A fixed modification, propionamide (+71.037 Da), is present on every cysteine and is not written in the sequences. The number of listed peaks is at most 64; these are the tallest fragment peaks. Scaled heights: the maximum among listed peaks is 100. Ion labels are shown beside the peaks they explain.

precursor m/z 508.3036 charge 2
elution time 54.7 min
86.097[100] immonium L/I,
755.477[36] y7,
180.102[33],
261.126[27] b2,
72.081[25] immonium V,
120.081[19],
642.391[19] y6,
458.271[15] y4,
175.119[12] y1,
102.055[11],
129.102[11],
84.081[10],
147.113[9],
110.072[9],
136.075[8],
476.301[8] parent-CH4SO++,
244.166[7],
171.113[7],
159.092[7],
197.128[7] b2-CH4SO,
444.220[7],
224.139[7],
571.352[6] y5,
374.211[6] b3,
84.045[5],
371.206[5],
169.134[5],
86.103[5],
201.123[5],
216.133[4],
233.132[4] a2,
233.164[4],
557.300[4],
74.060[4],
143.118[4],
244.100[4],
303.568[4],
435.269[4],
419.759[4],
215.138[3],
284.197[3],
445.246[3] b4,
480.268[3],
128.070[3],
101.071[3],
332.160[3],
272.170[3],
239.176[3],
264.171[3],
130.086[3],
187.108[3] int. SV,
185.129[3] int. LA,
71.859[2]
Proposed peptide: IM(+15.99)LALPSVR (0.99)
PTMs: oxidation on M2
Molecular formula: C45H82N12O12S
Error: +3.0 ppm
Matched intensity: 53%
Species: Bos taurus
Measured neutral mass: 1014.593 Da
Residues whose order the peaks leave open: I1-M2, P6-V8

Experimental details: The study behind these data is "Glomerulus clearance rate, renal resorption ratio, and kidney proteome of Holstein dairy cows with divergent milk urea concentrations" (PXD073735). The sample material stems from Bos taurus. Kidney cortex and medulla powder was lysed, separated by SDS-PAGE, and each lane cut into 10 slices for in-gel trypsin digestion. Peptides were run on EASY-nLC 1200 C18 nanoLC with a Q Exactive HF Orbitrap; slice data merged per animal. The sample: strain: German Holstein; material: kidney cortex and medulla; medium: total mixed ration, 15% crude protein. Digestion: trypsin. The instrument in this experiment was Q Exactive HF.